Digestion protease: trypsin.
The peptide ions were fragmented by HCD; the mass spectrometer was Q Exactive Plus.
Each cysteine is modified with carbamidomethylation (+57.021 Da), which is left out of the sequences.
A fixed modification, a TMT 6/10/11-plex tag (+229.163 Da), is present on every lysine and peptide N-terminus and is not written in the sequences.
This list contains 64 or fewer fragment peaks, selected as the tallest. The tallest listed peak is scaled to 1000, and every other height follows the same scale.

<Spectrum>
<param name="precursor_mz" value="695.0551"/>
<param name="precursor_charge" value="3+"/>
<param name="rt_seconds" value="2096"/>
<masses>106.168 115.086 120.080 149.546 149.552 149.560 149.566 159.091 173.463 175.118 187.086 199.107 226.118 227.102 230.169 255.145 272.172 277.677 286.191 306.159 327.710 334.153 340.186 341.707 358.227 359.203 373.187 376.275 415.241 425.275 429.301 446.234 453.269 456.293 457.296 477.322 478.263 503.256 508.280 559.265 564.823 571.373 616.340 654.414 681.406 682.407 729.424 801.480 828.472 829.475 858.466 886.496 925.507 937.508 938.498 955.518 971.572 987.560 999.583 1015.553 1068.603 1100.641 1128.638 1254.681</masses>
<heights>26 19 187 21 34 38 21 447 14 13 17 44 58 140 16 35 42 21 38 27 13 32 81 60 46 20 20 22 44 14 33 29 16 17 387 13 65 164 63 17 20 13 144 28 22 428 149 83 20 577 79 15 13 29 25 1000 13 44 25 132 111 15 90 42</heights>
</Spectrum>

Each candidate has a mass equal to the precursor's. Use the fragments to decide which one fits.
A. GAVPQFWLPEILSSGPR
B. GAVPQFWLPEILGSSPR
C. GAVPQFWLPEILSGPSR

Select B (GAVPQFWLPEILGSSPR). b and y ions matched in the spectrum: 16 for A, 18 for B and 16 for C.

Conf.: near certain
Ions assigned: immonium F at 120.080, immonium W at 159.091, y1 at 175.118, internal PE-28 at 199.107, internal PQ at 226.118, internal PE at 227.102, cleaved tag at 230.169, y2-17 at 255.145, y2 at 272.172, internal FW-28 at 306.159, internal FW at 334.153, internal LPE at 340.186, b2 at 358.227, y3 at 359.203, internal PQF at 373.187, a3 at 429.301, y4 at 446.234, internal LPEI at 453.269, b3 at 457.296, y9^2+ at 478.263, y5 at 503.256, internal PQFW at 559.265, y6 at 616.340, a5 at 654.414, b5 at 682.407, y7 at 729.424, a6 at 801.480, b6 at 829.475, y8 at 858.466, y9-18 at 937.508, y9-17 at 938.498, y9 at 955.518, a7 at 987.560, b7 at 1015.553, y10 at 1068.603, a8 at 1100.641, b8 at 1128.638, y11 at 1254.681